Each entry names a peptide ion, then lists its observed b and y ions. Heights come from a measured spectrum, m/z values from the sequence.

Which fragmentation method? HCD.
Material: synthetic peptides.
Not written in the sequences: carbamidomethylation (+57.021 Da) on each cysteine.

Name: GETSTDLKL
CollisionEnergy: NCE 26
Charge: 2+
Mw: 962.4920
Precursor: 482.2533
mzs: [132.102, 187.071, 260.197, 288.119, 373.281, 389.221, 416.706, 488.308, 589.356, 591.226, 676.388, 704.310, 777.435, 832.405]
intensities: [14, 61, 23, 15, 21, 16, 2, 10, 28, 1, 45, 4, 100, 3]
ion: ["y(1)", "b(2)", "y(2)", "b(3)", "y(3)", "y(7)^2", "b(8)^2", "y(4)", "y(5)", "b(6)", "y(6)", "b(7)", "y(7)", "b(8)"]

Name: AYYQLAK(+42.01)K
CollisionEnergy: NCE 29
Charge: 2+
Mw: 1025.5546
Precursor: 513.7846
mzs: [147.113, 235.108, 315.203, 317.218, 388.255, 396.734, 398.171, 478.266, 501.340, 526.230, 629.398, 639.314, 792.461, 955.525]
intensities: [11, 35, 1, 22, 30, 19, 5, 5, 57, 3, 39, 3, 100, 5]
ion: ["y(1)", "b(2)", "y(5)^2", "y(2)", "y(3)", "y(6)^2", "b(3)", "y(7)^2", "y(4)", "b(4)", "y(5)", "b(5)", "y(6)", "y(7)"]

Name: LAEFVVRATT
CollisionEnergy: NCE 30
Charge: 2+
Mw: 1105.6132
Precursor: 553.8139
mzs: [120.066, 185.128, 221.113, 314.171, 323.698, 397.232, 408.242, 448.251, 461.239, 461.753, 547.320, 560.308, 646.388, 793.457, 815.477, 886.515, 922.499, 987.562, 993.536]
intensities: [22, 100, 9, 49, 4, 5, 4, 37, 11, 2, 87, 4, 79, 98, 6, 7, 91, 4, 42]
ion: ["y(1)", "b(2)", "y(2)", "b(3)", "y(6)^2", "y(7)^2", "b(7)^2", "y(4)", "b(4)", "y(8)^2", "y(5)", "b(5)", "y(6)", "y(7)", "b(7)", "b(8)", "y(8)", "b(9)", "y(9)"]

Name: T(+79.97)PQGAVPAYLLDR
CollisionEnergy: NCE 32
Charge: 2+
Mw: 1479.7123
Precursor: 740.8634
mzs: [175.119, 279.074, 290.146, 403.230, 407.133, 424.237, 516.314, 535.191, 650.356, 679.377, 750.414, 847.467, 946.536, 1017.573, 1074.594, 1202.653, 1299.706]
intensities: [13, 2, 2, 3, 2, 4, 3, 1, 13, 3, 3, 100, 23, 11, 87, 9, 4]
ion: ["y(1)", "b(2)", "y(2)", "y(3)", "b(3)", "y(7)^2", "y(4)", "b(5)", "y(12)^2", "y(5)", "y(6)", "y(7)", "y(8)", "y(9)", "y(10)", "y(11)", "y(12)"]

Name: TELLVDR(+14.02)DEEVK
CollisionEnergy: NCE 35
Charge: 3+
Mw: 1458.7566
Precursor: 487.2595
mzs: [147.113, 231.098, 246.181, 344.182, 375.224, 395.209, 452.722, 502.256, 504.266, 558.798, 615.340, 619.293, 679.862, 789.410, 904.437, 956.505, 1003.505, 1085.547, 1116.589]
intensities: [76, 100, 60, 12, 3, 8, 14, 33, 8, 41, 50, 6, 10, 9, 17, 25, 33, 6, 11]
ion: ["y(1)", "b(2)", "y(2)", "b(3)", "y(3)", "y(6)^2", "y(7)^2", "y(8)^2", "y(4)", "y(9)^2", "y(10)^2", "y(5)", "y(11)^2", "y(6)", "y(7)", "b(8)", "y(8)", "b(9)", "y(9)"]

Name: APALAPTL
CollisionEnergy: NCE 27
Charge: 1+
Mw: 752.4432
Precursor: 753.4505
mzs: [169.097, 233.150, 240.134, 330.202, 353.218, 401.239, 424.255, 521.308, 585.361, 622.356, 682.413]
intensities: [14, 5, 15, 71, 63, 24, 100, 5, 2, 7, 3]
ion: ["b(2)", "y(2)", "b(3)", "y(3)", "b(4)", "y(4)", "b(5)", "b(6)", "y(6)", "b(7)", "y(7)"]

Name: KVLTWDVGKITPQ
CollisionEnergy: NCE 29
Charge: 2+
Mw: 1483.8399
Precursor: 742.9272
mzs: [147.076, 228.171, 244.129, 341.255, 345.177, 442.302, 586.356, 621.366, 628.382, 643.377, 669.893, 742.446, 842.477, 857.473, 899.499, 1027.594, 1043.552, 1140.678, 1144.600, 1241.725, 1257.684, 1356.752]
intensities: [41, 5, 100, 7, 16, 4, 2, 2, 4, 8, 4, 27, 5, 7, 2, 5, 6, 7, 8, 23, 6, 1]
ion: ["y(1)", "b(2)", "y(2)", "b(3)", "y(3)", "b(4)", "y(5)", "b(11)^2", "b(5)", "y(6)", "b(12)^2", "y(7)", "b(7)", "y(8)", "b(8)", "b(9)", "y(9)", "b(10)", "y(10)", "b(11)", "y(11)", "y(12)"]

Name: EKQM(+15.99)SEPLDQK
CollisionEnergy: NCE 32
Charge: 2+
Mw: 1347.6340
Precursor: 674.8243
mzs: [147.113, 258.145, 275.171, 386.203, 390.198, 503.282, 533.239, 537.742, 600.335, 610.303, 620.271, 729.378, 749.313, 816.410, 959.450, 963.445, 1074.477, 1091.504]
intensities: [23, 75, 67, 22, 28, 5, 5, 6, 100, 15, 3, 10, 11, 30, 6, 17, 33, 13]
ion: ["y(1)", "b(2)", "y(2)", "b(3)", "y(3)", "y(4)", "b(4)", "b(9)^2", "y(5)", "y(10)^2", "b(5)", "y(6)", "b(6)", "y(7)", "b(8)", "y(8)", "b(9)", "y(9)"]

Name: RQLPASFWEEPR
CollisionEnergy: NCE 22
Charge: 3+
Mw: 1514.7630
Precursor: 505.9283
mzs: [175.119, 248.156, 265.632, 272.172, 283.674, 327.190, 358.672, 398.251, 400.724, 401.214, 432.206, 475.722, 493.764, 530.257, 558.285, 559.767, 566.341, 622.807, 653.373, 716.336, 800.441, 863.405, 950.437, 986.521, 1021.474]
intensities: [3, 9, 2, 20, 2, 8, 44, 22, 6, 31, 26, 5, 13, 100, 5, 5, 28, 2, 58, 90, 83, 10, 4, 6, 1]
ion: ["y(1)", "b(4)^2", "y(4)^2", "y(2)", "b(5)^2", "b(6)^2", "y(5)^2", "b(3)", "b(7)^2", "y(3)", "y(6)^2", "y(7)^2", "b(8)^2", "y(4)", "b(9)^2", "y(9)^2", "b(5)", "b(10)^2", "b(6)", "y(5)", "b(7)", "y(6)", "y(7)", "b(8)", "y(8)"]